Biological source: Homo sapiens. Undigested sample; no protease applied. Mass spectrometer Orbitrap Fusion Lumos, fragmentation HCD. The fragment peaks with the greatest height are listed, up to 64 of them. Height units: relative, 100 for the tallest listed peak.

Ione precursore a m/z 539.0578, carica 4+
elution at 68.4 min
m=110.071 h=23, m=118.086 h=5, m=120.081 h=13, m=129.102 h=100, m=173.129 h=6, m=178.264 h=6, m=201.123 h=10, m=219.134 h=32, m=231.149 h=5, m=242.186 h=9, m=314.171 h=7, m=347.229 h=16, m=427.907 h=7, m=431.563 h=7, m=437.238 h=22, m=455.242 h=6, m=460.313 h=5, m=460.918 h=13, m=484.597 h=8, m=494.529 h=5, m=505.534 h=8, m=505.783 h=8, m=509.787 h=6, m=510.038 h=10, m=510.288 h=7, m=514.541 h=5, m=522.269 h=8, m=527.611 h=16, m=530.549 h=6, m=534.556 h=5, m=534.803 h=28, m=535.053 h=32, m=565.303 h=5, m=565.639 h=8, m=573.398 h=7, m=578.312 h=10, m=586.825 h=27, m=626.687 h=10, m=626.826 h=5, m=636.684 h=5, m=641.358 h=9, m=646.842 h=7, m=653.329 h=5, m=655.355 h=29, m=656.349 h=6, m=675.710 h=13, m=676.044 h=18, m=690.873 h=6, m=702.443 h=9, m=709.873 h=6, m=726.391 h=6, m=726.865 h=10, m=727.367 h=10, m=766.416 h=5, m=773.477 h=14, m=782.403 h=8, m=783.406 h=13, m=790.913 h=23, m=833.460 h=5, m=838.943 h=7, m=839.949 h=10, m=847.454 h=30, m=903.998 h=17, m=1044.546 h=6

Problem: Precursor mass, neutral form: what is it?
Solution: Multiplying (m/z − 1.00728) by 4 gives a neutral mass of 2152.202 Da.

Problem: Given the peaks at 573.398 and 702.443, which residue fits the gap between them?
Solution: The gap equals 129.045 and corresponds to glutamate (E), which has a residue mass of 129.043.

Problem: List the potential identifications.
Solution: KFGEEIARLQHAAELIKTV, 99%

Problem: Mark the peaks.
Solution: y2 at 219.13; p-NH3++++ isotope at 535.05; b15++ at 847.45; b11++ at 655.36; p-NH3++++ at 534.80; b10++ at 586.83; b14++ at 790.91; Imm-H at 110.07; b11+++ at 437.24; y18+++ isotope at 676.04; b16++ at 904.00; y3 at 347.23; b14+++ at 527.61; y7 at 773.48; b12+++ at 460.92; y18+++ at 675.71; Imm-F at 120.08; y2-H2O at 201.12; b10-NH3++ at 578.31; y17+++ at 626.69; internal IK at 242.19; y6 at 702.44; b13+++ at 484.60; b14-NH3++ at 782.40; b15+++ isotope at 565.64; internal EIA at 314.17; b11-NH3++ at 646.84; b15-NH3++ at 838.94; y5 at 573.40; b13++ at 726.39; b12++ at 690.87; y4 at 460.31; p-H2O++++ at 534.56; y1 at 118.09; b15+++ at 565.30

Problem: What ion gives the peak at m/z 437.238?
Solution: The m/z 437.238 peak is b11+++, meaning the first 11 residues (KFGEEIARLQH), charge 3+.

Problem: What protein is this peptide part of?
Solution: Programmed cell death 6-interacting protein (PDCD6IP, Q8WUM4), residues 269 to 287.